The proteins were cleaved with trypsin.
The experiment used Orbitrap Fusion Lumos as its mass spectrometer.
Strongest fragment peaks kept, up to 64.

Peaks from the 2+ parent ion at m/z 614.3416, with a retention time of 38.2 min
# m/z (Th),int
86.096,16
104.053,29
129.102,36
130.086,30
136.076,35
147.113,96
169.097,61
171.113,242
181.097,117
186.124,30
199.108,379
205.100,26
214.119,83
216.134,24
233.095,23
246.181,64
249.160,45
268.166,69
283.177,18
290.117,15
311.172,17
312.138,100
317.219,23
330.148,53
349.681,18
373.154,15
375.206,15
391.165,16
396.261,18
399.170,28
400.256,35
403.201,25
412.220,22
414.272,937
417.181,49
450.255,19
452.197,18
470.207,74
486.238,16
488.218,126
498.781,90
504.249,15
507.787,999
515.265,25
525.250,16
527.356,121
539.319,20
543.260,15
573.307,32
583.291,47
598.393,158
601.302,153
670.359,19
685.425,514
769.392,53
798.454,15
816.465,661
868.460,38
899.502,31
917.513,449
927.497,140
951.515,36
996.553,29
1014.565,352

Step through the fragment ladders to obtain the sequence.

Given a precursor m/z of 614.3416 and a charge of 2+, the neutral mass equals 1226.669 Da.

Take water plus a proton (19.018) as the start and read the y series from the C-terminus:
y1 147.113: +128.095 = K
y2 246.181: +99.068 = V
y3 317.219: +71.038 = A
y4 414.272: +97.053 = P
y5 527.356: +113.084 = L/I
y6 598.393: +71.037 = A
y7 685.425: +87.032 = S
y8 816.465: +131.040 = M
y9 917.513: +101.048 = T
y10 1014.565: +97.052 = P
Going from the last y ion to the whole peptide (MH+): 213.11 = a gap that fits G + R, or N + V (order open)

b ions read from the N-terminal end; the starting point is a proton (1.007):
b? 214.119: +213.112 = a gap that fits G + R, or N + V (order open)
b? 311.172: +97.053 = P
b? 412.220: +101.048 = T
b? 543.260: +131.040 = M

Sequence with mass gaps: <213.112>PTMSALPAVK. L is written for L/I.

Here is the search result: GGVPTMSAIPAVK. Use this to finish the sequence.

- GGV: calculated 213.111, observed 213.112
Whole peptide: calculated 1226.669 Da, measured 1226.669.

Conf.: 99%
Peak annotations: 86.096 immonium L/I, 104.053 immonium M, 129.102 y1-H2O, 130.086 y1-NH3, 147.113 y1, 169.097 PA internal, 171.113 AV internal, 181.097 PT-H2O internal, 186.124 a3, 199.108 PT internal, 205.100 TM-CO internal, 214.119 b3, 233.095 TM internal, 246.181 y2, 268.166 PAV internal, 283.177 a4, 290.117 MSA internal, 311.172 b4, 312.138 PTM-H2O internal, 317.219 y3, 330.148 PTM internal, 391.165 TMSA internal, 396.261 y4-H2O, 403.201 MSAI internal, 412.220 b5, 414.272 y4, 417.181 PTMS internal, 450.255 y9-H2O^2, 488.218 PTMSA internal, 498.781 y10-H2O^2, 507.787 y10^2, 515.265 a6, 525.250 b6-H2O, 527.356 y5, 543.260 b6, 598.393 y6, 601.302 PTMSAI internal, 685.425 y7, 798.454 y8-H2O, 816.465 y8, 899.502 y9-H2O, 917.513 y9, 996.553 y10-H2O, 1014.565 y10